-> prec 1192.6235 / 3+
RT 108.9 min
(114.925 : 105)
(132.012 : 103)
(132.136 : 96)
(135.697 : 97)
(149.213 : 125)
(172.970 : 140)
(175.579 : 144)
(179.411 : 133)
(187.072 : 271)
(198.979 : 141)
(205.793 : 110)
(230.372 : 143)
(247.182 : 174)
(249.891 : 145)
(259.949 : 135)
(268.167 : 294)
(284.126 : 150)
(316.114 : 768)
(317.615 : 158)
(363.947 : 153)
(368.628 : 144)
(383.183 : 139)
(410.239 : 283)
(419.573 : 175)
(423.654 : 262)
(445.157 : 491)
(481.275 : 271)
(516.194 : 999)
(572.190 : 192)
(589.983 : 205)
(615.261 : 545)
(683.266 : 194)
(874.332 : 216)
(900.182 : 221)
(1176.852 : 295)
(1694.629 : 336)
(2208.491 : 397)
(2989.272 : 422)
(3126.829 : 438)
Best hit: [Acetyl]-SGEEAVVVAEPVAAAAPGIPGEPM[Oxidation]DIM[Oxidation]TALQLVLR [0.60]
Neutral mass: 3574.849 Da
Labelled peaks:
187.072	b2
268.167	internal PVA
284.126	internal PGE
316.114	b3
410.239	internal PVAAA
445.157	b4
481.275	internal PVAAAA
516.194	b5
615.261	b6

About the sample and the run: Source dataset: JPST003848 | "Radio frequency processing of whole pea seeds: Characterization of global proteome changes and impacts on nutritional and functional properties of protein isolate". In terms of species, the sample is from Lathyrus oleraceus subsp. oleraceus. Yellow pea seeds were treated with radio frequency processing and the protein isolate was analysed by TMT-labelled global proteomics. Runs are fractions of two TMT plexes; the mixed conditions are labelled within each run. Proteins were cut into peptides with trypsin. The instrument in this experiment was Q Exactive.